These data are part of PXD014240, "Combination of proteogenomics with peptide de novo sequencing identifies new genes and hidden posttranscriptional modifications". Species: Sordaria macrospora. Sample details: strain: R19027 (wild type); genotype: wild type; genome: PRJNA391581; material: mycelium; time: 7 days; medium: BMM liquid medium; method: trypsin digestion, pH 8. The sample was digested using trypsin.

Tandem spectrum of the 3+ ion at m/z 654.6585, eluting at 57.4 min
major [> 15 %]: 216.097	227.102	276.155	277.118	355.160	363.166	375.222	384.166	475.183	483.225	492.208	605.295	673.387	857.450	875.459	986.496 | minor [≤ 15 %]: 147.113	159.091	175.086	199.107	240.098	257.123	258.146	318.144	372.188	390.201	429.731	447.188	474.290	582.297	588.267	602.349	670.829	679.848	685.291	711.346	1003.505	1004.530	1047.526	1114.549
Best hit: TNFEIPEQQW(ox)AQVVEK (confidence 90%)
Modified residues: oxidation on W10 | Precursor error: +0.3 ppm | Explained intensity: 79% | Bond coverage: 11 of 15 | Source protein: alcohol dehydrogenase (SMACR_02442, A0A8S8ZTK0) | Protein positions: 2-17 | Observed mass: 1960.954 Da | Order not fixed by the main ion series: T1-N2, P6-Q9
What each peak is: y1 = 147.11, immonium W = 159.09, internal PE-CO = 199.11, b2 = 216.10, internal PE = 227.10, internal QQ = 257.12, y2-H2O = 258.15, y2 = 276.16, internal FE = 277.12, internal PEQ = 355.16, b3 = 363.17, internal FEI-H2O = 372.19, y3 = 375.22, internal FEI = 390.20, y4 = 474.29, b4-NH3 = 475.18, b4 = 492.21, b5-NH3 = 588.27, y5 = 602.35, b5 = 605.30, y11-NH3++ = 670.83, y6 = 673.39, internal PEQQW(ox) = 685.29, y7-H2O = 857.45, y7 = 875.46, y8-NH3 = 986.50, y9-NH3 = 1114.55